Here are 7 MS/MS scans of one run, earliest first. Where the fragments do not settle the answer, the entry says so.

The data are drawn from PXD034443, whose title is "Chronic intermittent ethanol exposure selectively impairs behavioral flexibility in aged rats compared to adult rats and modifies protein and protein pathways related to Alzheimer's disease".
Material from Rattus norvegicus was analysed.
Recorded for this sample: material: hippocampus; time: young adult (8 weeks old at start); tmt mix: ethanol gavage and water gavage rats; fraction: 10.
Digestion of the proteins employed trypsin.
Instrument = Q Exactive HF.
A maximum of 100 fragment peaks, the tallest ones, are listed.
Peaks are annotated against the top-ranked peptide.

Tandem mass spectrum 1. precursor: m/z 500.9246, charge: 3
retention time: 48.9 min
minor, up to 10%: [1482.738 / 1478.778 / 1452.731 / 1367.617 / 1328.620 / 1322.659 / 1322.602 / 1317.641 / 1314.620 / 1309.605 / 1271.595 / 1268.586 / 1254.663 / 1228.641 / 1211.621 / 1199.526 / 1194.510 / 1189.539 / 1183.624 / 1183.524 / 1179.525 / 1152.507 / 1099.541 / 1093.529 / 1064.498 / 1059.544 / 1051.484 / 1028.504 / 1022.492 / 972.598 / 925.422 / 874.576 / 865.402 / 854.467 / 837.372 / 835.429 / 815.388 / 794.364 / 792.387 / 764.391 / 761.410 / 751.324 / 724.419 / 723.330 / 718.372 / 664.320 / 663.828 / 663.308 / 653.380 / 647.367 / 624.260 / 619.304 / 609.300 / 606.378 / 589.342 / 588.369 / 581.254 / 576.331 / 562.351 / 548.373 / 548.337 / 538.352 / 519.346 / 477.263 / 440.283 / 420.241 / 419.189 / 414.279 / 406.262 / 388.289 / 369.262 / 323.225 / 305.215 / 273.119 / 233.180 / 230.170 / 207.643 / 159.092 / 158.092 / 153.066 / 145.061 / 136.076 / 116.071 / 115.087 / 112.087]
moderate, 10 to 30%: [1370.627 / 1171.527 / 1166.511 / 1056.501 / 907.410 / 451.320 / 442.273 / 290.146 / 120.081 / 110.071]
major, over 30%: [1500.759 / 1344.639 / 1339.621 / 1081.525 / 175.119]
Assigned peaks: 175.119 y1+, 290.146 y2+, 1081.525 y10+, 420.241 b1+, 477.263 b2+, 576.331 b3+, 647.367 b4+, 761.410 b5+, 1211.621 b9+, 158.092 y1-NH3+, 273.119 y2-NH3+, 624.260 y5-NH3+, 723.330 y6-NH3+, 837.372 y7-NH3+, 419.189 y7-NH3++, 1064.498 y10-NH3+, 548.337 a3+, 1183.624 a9+, 1500.759 precursor+, 112.087 immonium R-NH3, 305.215 tag ion
Match: [TMTpro]-DGVANVSIEDR, carrying a sodium ion in place of a proton (+21.982 Da) at an undetermined site
How sure: 90%

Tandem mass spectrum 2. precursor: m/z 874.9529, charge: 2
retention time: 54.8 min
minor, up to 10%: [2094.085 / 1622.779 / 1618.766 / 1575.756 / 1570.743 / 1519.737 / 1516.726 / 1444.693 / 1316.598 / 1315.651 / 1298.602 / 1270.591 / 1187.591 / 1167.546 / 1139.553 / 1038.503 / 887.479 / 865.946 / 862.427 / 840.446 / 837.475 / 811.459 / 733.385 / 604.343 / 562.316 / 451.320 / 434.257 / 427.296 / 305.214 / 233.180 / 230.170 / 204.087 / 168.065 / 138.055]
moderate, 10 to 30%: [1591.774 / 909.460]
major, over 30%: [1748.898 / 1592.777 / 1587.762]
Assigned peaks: 451.320 y1+, 840.446 y4+, 1187.591 y7+, 1315.651 y8+, 434.257 b1+, 562.316 b2+, 909.460 b5+, 1038.503 b6+, 1167.546 b7+, 1139.553 a7+, 865.946 precursor-H2O++, 1748.898 precursor+, 305.214 tag ion
Match: [TMTpro]-EQPLDEEMK[TMTpro] and a sodium ion in place of a proton (+21.982 Da), position not fixed by the fragments
How sure: 40%
Other candidates: something unlisted (prob. 60%)

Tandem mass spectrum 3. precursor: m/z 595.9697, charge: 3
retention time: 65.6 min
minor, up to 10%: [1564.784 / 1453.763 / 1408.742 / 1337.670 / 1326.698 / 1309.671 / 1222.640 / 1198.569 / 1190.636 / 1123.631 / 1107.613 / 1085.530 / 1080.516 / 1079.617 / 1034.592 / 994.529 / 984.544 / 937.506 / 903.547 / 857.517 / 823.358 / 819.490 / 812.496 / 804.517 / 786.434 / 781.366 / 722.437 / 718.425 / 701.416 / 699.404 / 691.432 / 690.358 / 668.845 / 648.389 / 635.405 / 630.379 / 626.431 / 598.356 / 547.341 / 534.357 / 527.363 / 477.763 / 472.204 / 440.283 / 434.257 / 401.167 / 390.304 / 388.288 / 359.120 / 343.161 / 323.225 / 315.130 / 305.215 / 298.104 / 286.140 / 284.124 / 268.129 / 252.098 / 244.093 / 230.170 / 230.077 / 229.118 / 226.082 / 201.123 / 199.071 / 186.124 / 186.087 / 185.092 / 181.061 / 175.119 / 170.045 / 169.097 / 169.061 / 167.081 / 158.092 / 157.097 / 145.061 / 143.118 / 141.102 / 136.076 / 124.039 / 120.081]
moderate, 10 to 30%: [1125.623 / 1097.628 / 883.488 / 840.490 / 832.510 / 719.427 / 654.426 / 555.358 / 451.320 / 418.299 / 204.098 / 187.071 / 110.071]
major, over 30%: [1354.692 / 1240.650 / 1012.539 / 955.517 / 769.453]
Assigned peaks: 204.098 y2+, 418.299 b1+, 555.358 b2+, 654.426 b3+, 769.453 b4+, 840.490 b5+, 955.517 b6+, 1012.539 b7+, 1125.623 b8+, 1240.650 b9+, 1354.692 b10+, 1453.763 b11+, 186.087 y2-H2O+, 187.071 y2-NH3+, 315.130 y3-H2O+, 937.506 b6-H2O+, 994.529 b7-H2O+, 1107.613 b8-H2O+, 1222.640 b9-H2O+, 1337.670 b10-NH3+, 668.845 b10-H2O++, 1564.784 b12-H2O+, 390.304 a1+, 527.363 a2+, 626.431 a3+, 812.496 a5+, 984.544 a7+, 1097.628 a8+, 1326.698 a10+, 201.123 internal ID-CO, 226.082 internal EN-H2O, 229.118 internal ID, 230.077 internal DN, 244.093 internal EN, 286.140 internal VDA, 343.161 internal IDN, 359.120 internal DAN[Deamidated]G, 401.167 internal VDAN[Deamidated], 110.071 immonium H, 305.215 tag ion
Match: [TMTpro]-IHVDAN[Deamidated]GIDNVENA
How sure: 99%
Monoisotopic mass: 1784.8865 Da
Intensity explained: 67%

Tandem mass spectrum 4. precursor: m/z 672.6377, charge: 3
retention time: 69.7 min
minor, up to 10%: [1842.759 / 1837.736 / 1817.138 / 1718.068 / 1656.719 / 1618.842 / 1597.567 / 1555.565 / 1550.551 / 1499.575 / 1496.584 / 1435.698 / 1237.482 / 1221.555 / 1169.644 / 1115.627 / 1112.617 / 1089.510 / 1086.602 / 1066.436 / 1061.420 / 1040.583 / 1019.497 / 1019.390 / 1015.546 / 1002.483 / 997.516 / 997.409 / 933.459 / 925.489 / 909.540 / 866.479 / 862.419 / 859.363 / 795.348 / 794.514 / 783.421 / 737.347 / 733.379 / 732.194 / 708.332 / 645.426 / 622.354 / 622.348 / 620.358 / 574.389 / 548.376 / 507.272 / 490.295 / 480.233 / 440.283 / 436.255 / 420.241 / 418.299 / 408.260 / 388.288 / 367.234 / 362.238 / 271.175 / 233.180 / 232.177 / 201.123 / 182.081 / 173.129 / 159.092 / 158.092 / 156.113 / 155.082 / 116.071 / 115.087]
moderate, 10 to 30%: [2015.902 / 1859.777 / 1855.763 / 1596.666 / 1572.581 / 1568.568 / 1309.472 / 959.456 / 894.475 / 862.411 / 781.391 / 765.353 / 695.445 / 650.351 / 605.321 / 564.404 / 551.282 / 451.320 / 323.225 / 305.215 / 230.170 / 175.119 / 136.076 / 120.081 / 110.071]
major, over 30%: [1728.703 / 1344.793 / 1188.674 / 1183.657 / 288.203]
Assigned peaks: 175.119 y1+, 288.203 y2+, 795.348 y6+, 997.409 y8+, 1596.666 y13+, 420.241 b1+, 507.272 b2+, 620.358 b3+, 783.421 b4+, 1019.497 b6+, 1221.555 b8+, 1728.703 b12+, 158.092 y1-NH3+, 271.175 y2-NH3+, 2015.902 precursor+, 136.076 immonium Y, 305.215 tag ion
Match: [TMTpro]-DSLYVDSDC[Carbamidomethyl]TMDIR with a sodium ion in place of a proton (+21.982 Da) (unlocalised)
How sure: 90%
From protein: Profilin-2 (Pfn2, Q9EPC6)

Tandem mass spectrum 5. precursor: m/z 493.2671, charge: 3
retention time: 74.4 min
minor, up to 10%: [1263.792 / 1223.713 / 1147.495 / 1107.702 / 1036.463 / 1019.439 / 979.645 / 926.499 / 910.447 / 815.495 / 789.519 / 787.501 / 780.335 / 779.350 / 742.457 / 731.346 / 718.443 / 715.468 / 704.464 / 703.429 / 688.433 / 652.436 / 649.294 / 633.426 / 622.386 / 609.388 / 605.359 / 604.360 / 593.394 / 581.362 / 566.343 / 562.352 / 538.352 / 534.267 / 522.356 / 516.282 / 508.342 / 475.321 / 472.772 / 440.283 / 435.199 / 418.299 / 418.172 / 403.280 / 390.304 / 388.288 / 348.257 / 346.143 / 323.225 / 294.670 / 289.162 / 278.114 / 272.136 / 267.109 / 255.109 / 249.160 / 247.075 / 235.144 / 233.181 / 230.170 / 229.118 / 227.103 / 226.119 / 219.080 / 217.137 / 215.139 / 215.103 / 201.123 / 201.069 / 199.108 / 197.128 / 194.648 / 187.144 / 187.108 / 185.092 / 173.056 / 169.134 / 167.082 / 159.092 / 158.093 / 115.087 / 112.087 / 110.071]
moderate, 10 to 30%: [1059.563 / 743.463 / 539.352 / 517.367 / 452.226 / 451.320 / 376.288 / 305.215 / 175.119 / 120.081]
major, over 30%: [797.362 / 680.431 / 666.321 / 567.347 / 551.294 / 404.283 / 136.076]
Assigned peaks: 175.119 y1+, 289.162 y2+, 452.226 y3+, 551.294 y4+, 666.321 y5+, 797.362 y6+, 910.447 y7+, 404.283 b1+, 567.347 b2+, 680.431 b3+, 926.499 b5+, 158.093 y1-NH3+, 272.136 y2-NH3+, 435.199 y3-NH3+, 534.267 y4-NH3+, 649.294 y5-NH3+, 779.350 y6-H2O+, 780.335 y6-NH3+, 376.288 a1+, 539.352 a2+, 652.436 a3+, 187.108 internal DV-CO, 215.103 internal DV, 219.080 internal MD-CO, 247.075 internal MD, 278.114 internal YN, 346.143 internal MDV, 112.087 immonium R-NH3, 136.076 immonium Y, 305.215 tag ion
Match: [TMTpro]-VYIMDVYNR picked at isotope +1
How sure: 99%
Monoisotopic mass: 1475.7767 Da
Intensity explained: 65%
From protein: Histone deacetylase 11 (Hdac11, A0ABK0KYX2)

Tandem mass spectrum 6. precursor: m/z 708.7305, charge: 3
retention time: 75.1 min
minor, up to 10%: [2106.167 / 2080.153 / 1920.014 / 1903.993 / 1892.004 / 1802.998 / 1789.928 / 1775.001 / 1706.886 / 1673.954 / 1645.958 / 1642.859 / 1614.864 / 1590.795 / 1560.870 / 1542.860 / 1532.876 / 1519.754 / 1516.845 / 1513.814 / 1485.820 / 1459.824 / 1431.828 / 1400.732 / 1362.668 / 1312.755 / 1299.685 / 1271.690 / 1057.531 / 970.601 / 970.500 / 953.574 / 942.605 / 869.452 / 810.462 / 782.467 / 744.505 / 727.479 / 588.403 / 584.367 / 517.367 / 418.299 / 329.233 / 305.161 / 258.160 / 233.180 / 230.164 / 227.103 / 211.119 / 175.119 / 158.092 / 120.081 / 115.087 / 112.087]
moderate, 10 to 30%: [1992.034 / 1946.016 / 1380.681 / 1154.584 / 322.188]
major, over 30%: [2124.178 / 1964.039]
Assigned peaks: 175.119 y1+, 322.188 y2+, 869.452 y7+, 970.500 y8+, 1154.584 y10+, 1380.681 y12+, 1706.886 y15+, 418.299 b1+, 517.367 b2+, 588.403 b3+, 744.505 b4+, 970.601 b6+, 1312.755 b10+, 1459.824 b11+, 1560.870 b12+, 1673.954 b13+, 1802.998 b14+, 158.092 y1-NH3+, 305.161 y2-NH3+, 1362.668 y12-H2O+, 1519.754 y13-NH3+, 1590.795 y14-NH3+, 727.479 b4-NH3+, 953.574 b6-NH3+, 1542.860 b12-H2O+, 942.605 a6+, 1431.828 a11+, 1532.876 a12+, 1645.958 a13+, 1775.001 a14+, 2124.178 precursor+, 112.087 immonium R-NH3, 120.081 immonium F
Match: [TMTpro]-LVARPEP[Oxidation]ATGFTLEFR
How sure: 50%
Other candidates: something unlisted (prob. 50%)

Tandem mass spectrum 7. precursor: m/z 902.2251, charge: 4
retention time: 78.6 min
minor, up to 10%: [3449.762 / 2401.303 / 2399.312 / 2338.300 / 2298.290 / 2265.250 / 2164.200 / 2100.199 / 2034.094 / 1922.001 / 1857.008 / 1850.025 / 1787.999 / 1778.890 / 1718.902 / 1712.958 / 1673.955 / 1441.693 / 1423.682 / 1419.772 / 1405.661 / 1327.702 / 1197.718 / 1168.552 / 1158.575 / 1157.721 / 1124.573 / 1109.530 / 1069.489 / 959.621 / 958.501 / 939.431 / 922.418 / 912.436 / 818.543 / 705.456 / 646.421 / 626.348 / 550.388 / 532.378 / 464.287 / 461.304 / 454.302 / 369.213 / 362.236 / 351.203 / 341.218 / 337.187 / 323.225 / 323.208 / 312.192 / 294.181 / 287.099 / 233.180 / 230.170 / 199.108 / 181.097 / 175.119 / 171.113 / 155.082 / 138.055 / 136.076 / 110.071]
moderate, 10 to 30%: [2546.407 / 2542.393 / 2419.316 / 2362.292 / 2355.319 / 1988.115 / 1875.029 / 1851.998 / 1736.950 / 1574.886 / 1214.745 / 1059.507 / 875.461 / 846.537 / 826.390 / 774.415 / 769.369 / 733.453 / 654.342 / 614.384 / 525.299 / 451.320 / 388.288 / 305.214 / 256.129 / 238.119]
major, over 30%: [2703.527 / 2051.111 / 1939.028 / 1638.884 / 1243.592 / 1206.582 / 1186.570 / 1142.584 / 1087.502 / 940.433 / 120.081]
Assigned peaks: 451.320 y1+, 614.384 y2+, 774.415 y3+, 875.461 y4+, 1109.530 y6+, 1206.582 y7+, 1638.884 y8+, 1851.998 y10+, 1939.028 y11+, 362.236 b1+, 525.299 b2+, 654.342 b3+, 769.369 b4+, 826.390 b5+, 940.433 b6+, 1087.502 b7+, 1186.570 b8+, 1243.592 b9+, 1441.693 b11+, 958.501 y5-CH4SO+, 1142.584 y7-CH4SO+, 1574.886 y8-CH4SO+, 1673.955 y9-CH4SO+, 1787.999 y10-CH4SO+, 1875.029 y11-CH4SO+, 1922.001 y11-NH3+, 1988.115 y12-CH4SO+, 2034.094 y12-H2O+, 922.418 b6-H2O+, 1069.489 b7-H2O+, 1168.552 b8-H2O+, 1423.682 b11-H2O+, 626.348 a3+, 912.436 a6+, 1059.507 a7+, 1158.575 a8+, 155.082 internal GP, 171.113 internal PT-CO, 181.097 internal PT-H2O, 199.108 internal PT, 238.119 internal GPT-H2O, 256.129 internal GPT, 287.099 internal N[Deamidated]GN, 294.181 internal PTI-H2O, 312.192 internal PTI, 369.213 internal GPTI, 532.378 internal VK[TMTpro], 646.421 internal NVK[TMTpro], 733.453 internal SNVK[TMTpro], 120.081 immonium F, 136.076 immonium Y, 305.214 tag ion
Match: [TMTpro]-GYEN[Deamidated]GNFVGPTIISNVK[TMTpro]PSM[Oxidation]TC[Carbamidomethyl]YK[TMTpro]
How sure: 99%
Monoisotopic mass: 3604.8727 Da
Intensity explained: 71%
From protein: Methylmalonate-semialdehyde/malonate-semialdehyde dehydrogenase [acylating], mitochondrial (Aldh6a1, Q02253)